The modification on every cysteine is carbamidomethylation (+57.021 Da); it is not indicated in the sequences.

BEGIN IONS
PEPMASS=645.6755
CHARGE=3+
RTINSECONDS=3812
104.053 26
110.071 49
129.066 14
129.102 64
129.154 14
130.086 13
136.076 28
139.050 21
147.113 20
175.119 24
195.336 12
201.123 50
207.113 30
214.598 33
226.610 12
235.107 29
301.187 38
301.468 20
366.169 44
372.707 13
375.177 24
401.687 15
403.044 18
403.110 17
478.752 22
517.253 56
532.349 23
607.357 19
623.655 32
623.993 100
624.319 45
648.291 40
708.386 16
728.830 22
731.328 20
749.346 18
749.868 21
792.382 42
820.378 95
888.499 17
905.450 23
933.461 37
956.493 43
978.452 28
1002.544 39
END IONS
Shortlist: {"RTMQMTALNENLGTVKK": "99%"}
Mods: none
Molecular formula: C80H143N25O26S2
Precursor mass error: -1.6 ppm
Matched intensity: 43%
Backbone bonds with an ion: 8 of 16
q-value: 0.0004
Observed mass: 1934.005 Da
Identified fragments: {"imm M": 104.053, "y1-18": 129.102, "y1-17": 130.086, "y1": 147.113, "b6-18^2": 366.169, "b6^2": 375.177, "b7-18^2": 401.687, "b4": 517.253, "y5": 532.349, "b5": 648.291, "b6-18": 731.328, "b6": 749.346, "a7": 792.382, "b7": 820.378, "y8": 888.499, "b8": 933.461, "y9": 1002.544}

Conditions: Material from Sus scrofa domesticus was analysed. The proteins were cleaved with trypsin. The peptide ions were fragmented by HCD; the mass spectrometer was Q Exactive HF.